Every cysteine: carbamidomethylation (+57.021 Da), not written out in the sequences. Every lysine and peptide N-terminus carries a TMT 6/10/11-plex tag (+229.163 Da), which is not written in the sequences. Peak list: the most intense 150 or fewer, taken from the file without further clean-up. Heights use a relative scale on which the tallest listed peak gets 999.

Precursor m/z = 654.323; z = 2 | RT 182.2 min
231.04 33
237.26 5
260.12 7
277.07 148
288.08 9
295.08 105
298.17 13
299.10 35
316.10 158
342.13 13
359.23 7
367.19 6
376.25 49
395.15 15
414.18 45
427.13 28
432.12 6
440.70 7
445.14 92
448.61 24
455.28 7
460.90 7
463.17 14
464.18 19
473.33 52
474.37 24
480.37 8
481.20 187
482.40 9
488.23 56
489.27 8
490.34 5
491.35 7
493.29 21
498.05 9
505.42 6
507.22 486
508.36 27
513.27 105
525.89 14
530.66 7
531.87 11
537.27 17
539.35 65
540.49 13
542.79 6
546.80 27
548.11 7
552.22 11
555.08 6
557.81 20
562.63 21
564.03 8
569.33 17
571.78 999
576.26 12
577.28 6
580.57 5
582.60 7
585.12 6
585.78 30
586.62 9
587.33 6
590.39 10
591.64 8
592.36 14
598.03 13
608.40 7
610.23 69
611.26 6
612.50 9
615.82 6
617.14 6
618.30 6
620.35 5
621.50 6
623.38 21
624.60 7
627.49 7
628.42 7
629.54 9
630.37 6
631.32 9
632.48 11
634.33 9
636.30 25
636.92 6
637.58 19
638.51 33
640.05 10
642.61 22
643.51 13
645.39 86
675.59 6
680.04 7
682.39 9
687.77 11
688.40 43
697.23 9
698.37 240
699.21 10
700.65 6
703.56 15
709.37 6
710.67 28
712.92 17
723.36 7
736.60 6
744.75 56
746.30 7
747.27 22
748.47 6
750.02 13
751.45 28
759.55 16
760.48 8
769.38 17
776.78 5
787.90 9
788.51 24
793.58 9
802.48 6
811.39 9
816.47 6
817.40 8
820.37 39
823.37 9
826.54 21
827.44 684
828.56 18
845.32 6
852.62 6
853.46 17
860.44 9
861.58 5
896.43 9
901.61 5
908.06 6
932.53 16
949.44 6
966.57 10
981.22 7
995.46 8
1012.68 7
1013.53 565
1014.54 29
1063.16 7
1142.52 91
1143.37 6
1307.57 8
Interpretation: EEPIEWEF
Probability correct: 0.99
Modifications: only the fixed ones
Chemical formula: C59[13C]4H87N10[15N]O19
Theoretical neutral mass: 1306.6284 Da
Explained intensity: 40%
Bond coverage: 5 of 7
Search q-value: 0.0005
Protein match: Homeobox protein cut-like 1 (CUX1, P39880)
Fragment annotation: {"295.08": "y2+", "481.20": "y3+", "610.23": "y4+", "820.37": "y6+", "488.23": "b2+", "698.37": "b4+", "827.44": "b5+", "1013.53": "b6+", "1142.52": "b7+", "277.07": "y2-H2O+", "645.39": "p-H2O++", "482.40": "y3+ M+1", "489.27": "b2+ M+1", "611.26": "y4+ M+1", "699.21": "b4+ M+1", "828.56": "b5+ M+1", "1014.54": "b6+ M+1", "1143.37": "b7+ M+1"}

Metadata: The sample was sourced from Homo sapiens. Recorded for this sample: run type: fraction series; strain: Jurkat; material: cells; health: T-cell acute lymphoblastic leukemia cell line; time: 4 hours; tmt channels: vehicle (DMSO) x3, ALV1 1 µM, ALV2 1 µM; fraction: 2. Proteins were subjected to digestion with trypsin. The measurements used Orbitrap Fusion Lumos as the mass spectrometer and CID for fragmentation. Fragment m/z values are accurate only to about 0.5.